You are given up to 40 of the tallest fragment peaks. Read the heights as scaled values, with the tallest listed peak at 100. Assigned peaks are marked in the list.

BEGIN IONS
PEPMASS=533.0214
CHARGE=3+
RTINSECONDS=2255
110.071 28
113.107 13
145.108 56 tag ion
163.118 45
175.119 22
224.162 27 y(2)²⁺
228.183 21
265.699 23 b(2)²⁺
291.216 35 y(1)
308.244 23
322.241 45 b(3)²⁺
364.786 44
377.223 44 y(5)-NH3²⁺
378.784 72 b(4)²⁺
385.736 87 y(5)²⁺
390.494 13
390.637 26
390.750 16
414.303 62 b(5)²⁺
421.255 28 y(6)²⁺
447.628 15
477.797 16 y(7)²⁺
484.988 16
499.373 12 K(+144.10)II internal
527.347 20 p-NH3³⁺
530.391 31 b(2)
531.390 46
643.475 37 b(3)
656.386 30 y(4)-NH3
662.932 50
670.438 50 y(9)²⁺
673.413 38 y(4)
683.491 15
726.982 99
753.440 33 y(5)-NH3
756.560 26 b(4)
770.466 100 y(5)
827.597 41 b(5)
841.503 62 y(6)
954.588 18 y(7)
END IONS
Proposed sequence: (+144.10)-IK(+144.10)IIAPPERK(+144.10)
Conf.: very strong
Elemental formula: C66[13C]9H133N18[15N]3O16; Calculated monoisotopic mass: 1596.0452 Da; Mass error: -1.8 ppm; Bond coverage: 8 of 9; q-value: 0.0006; Residues the ladder does not order: P7-E8

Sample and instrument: Sample organism: Homo sapiens. The sample: strain: HCT116; material: cells; health: colorectal cancer; itraq mix: metastatic clone (116, 117) vs non-metastatic parent clone (114, 115). The proteins had been digested by trypsin. MS instrument: LTQ Orbitrap Velos.